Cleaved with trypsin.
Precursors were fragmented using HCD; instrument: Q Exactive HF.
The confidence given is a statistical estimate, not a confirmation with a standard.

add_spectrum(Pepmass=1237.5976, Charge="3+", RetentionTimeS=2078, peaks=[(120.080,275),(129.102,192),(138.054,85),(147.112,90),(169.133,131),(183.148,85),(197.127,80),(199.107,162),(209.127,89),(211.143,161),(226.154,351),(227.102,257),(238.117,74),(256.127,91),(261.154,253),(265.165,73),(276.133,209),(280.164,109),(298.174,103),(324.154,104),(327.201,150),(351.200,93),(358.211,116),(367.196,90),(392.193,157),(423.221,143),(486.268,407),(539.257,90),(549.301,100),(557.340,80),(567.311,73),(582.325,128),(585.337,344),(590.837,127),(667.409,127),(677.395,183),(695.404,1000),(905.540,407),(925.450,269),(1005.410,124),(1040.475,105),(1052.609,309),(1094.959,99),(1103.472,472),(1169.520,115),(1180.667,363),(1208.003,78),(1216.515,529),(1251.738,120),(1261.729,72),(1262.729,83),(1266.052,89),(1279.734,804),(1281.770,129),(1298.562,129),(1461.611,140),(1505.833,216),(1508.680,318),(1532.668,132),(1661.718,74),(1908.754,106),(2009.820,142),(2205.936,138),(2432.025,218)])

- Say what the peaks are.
  y1 +K	147.112
y2 +N	261.154
y3 +M	392.193
y4 +F	539.257
y7 +RET	925.450
y8 +D	1040.475
y9 +E	1169.520
y10 +E	1298.562
y11 +Y	1461.611
y12 +A	1532.668
y15 +SC[+57.0215]E	1908.754
y16 +T	2009.820
y16²⁺	1005.410
y18 +PV	2205.936
y18²⁺	1103.472
y20 +PE	2432.025
y20²⁺	1216.515
y21²⁺ +V	1266.052
y25²⁺	1508.680
b2 +KP	226.154
b3 +T	327.201
b6 +PAS	582.325
b7 +I	695.404
b9 +PL	905.540
b10 +F	1052.609
b11 +Q	1180.667
b11²⁺	590.837
b12 +V	1279.734
b14 +PE	1505.833
y1-H2O	129.102
y18-NH3²⁺	1094.959
y20-NH3²⁺	1208.003
b2-NH3	209.127
b7-H2O	677.395
b12-H2O	1261.729
a7	667.409
a12	1251.738
int(VP-CO)	169.133
int(IP-CO)	183.148
int(VP)	197.127
int(PT)	199.107
int(IP)	211.143
int(PE)	227.102
int(PAS-H2O)	238.117
int(PAS)	256.127
int(FQ)	276.133
int(SIP-H2O)	280.164
int(SIP)	298.174
int(PEP)	324.154
int(PLF)	358.211
int(PTPA)	367.196
int(VPEP)	423.221
int(PLFQ)	486.268
int(PTPASI)	567.311
int(PLFQV)	585.337
Imm-F	120.080
b12-H2O isotope	1262.729

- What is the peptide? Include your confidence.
  KPTPASIPLFQVPEPVTSC[+57.0215]EAYEEDRETFMNK, 99%

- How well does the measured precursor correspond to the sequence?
  The expected m/z is 1237.5954, making the error +1.8 ppm.

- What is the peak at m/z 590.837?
  The peak at m/z 590.837 comes from b11²⁺, that is, the first 11 residues (KPTPASIPLFQ), charge 2+.

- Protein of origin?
  Alpha-fetoprotein (AFP, P02771), residues 130 to 161.